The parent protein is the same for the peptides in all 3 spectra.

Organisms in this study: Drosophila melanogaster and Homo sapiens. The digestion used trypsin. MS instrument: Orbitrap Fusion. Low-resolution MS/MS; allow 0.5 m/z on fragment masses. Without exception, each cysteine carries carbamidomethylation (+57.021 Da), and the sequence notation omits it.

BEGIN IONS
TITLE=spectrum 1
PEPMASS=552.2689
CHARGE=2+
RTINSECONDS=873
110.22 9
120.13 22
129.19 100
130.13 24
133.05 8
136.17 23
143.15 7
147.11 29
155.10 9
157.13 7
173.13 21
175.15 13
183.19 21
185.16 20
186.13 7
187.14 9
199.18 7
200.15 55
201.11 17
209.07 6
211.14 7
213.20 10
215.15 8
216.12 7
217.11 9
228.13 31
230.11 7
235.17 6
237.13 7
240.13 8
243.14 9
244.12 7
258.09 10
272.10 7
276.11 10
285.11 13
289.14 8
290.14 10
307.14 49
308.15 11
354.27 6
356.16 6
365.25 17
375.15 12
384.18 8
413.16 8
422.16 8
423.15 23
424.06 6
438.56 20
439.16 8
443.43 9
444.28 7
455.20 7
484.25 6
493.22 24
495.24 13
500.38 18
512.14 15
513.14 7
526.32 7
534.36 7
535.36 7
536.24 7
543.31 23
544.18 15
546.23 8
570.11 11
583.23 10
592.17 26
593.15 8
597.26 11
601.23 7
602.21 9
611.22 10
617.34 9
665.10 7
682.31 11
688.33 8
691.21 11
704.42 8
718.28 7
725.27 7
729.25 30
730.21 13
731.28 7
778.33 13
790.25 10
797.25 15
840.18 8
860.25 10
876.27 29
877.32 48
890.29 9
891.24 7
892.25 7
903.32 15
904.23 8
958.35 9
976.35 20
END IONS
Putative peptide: NLFHVADCK (confident, 99%)
Fragment ions: {"F immonium": 120.13, "y1-H2O+": 129.19, "y1+": 147.11, "a2+": 200.15, "b2-NH3+": 211.14, "b2+": 228.13, "y2-H2O+": 289.14, "y2+": 307.14, "y6++": 365.25, "b3+": 375.15, "y3+": 422.16, "a4+": 484.25, "y4+": 493.22, "b4-NH3+ or y8++": 495.24, "b4+": 512.14, "b4+ isotope": 513.14, "prec-H2O++": 543.31, "y5+": 592.17, "y5+ isotope": 593.15, "b5+": 611.22, "b6+": 682.31, "y6+": 729.25, "y6+ isotope": 730.21, "y7+": 876.27}

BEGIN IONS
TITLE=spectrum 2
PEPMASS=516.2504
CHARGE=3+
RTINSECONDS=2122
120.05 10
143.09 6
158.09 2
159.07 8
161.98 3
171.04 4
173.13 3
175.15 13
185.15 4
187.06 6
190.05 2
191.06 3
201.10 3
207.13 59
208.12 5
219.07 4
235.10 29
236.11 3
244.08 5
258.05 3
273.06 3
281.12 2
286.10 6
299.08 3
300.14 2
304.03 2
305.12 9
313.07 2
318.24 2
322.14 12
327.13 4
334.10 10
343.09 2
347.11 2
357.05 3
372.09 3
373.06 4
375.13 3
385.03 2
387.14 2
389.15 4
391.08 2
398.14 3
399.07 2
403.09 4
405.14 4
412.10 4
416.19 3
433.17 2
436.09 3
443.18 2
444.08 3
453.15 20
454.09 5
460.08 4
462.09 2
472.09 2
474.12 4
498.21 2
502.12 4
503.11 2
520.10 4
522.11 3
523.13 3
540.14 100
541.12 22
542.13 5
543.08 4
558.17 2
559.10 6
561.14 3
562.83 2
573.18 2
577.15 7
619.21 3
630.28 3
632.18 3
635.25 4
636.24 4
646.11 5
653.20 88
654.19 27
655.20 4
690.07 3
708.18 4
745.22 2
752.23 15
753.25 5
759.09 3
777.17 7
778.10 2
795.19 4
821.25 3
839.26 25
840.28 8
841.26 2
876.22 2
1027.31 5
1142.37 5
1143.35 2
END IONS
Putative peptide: SFVADGMSVLSMFR (confident, 99%)
Fragment ions: {"F immonium": 120.05, "y1+": 175.15, "a2+": 207.13, "b2+": 235.10, "y2-NH3+": 305.12, "y2+": 322.14, "b3+": 334.10, "b4-H2O+": 387.14, "b4+": 405.14, "y3-NH3+": 436.09, "y3+": 453.15, "y3+ isotope": 454.09, "b5-H2O+": 502.12, "b5+": 520.10, "y4-H2O+": 522.11, "y4+": 540.14, "y4+ isotope": 541.12, "b6+": 577.15, "y5-H2O+": 635.25, "y5+": 653.20, "y5+ isotope": 654.19, "b7+": 708.18, "y6+": 752.23, "y6+ isotope": 753.25, "b8+": 795.19, "y7+": 839.26, "y7+ isotope": 840.28, "y10+": 1142.37, "y10+ isotope": 1143.35}

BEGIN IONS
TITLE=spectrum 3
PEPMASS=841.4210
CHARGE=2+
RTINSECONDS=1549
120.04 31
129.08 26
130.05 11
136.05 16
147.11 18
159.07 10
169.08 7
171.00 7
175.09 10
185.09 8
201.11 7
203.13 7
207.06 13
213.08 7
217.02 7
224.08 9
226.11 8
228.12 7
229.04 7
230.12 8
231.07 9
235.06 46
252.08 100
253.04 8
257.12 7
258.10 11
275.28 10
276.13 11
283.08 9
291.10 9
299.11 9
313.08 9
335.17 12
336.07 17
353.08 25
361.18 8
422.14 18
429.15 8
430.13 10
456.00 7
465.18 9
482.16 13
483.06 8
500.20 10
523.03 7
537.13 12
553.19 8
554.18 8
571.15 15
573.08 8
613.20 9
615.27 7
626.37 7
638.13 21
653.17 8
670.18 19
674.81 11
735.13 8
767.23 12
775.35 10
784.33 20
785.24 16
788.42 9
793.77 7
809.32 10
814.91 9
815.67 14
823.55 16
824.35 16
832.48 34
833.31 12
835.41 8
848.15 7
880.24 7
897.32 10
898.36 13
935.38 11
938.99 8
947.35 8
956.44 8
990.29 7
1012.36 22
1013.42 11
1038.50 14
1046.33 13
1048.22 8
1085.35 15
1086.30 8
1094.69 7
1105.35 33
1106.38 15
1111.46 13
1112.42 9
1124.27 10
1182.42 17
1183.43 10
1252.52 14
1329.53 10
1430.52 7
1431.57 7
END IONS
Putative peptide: NHTFAVNLFTDFQK (confident, 99%)
Fragment ions: {"F immonium": 120.04, "y1+": 147.11, "a2+": 224.08, "b2-NH3+": 235.06, "b2+": 252.08, "y2-H2O+": 257.12, "b3-NH3+": 336.07, "b3+": 353.08, "y3+": 422.14, "b4-H2O+": 482.16, "b4+": 500.20, "y4+": 537.13, "b5-H2O+": 553.19, "b5-NH3+": 554.18, "b5+": 571.15, "y5+": 638.13, "b6-NH3+": 653.17, "b6+": 670.18, "b7-NH3+ or y6-H2O+": 767.23, "b7+ or y13++": 784.33, "y6+": 785.24, "prec-H2O++": 832.48, "b8+": 897.32, "y7+": 898.36, "y8+": 1012.36, "y8+ isotope": 1013.42, "y9+": 1111.46, "y9+ isotope": 1112.42, "y10+": 1182.42, "y10+ isotope": 1183.43, "y11+": 1329.53, "y12+": 1430.52, "y12+ isotope": 1431.57}

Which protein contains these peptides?
Eukaryotic translation initiation factor 3 subunit B (eIF3b, Q0E940, Drosophila melanogaster).

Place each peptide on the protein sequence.
NHTFAVNLFTDFQK (131-144), SFVADGMSVLSMFR (289-302), NLFHVADCK (380-388).

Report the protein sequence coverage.
37 of 690 residues covered (5%).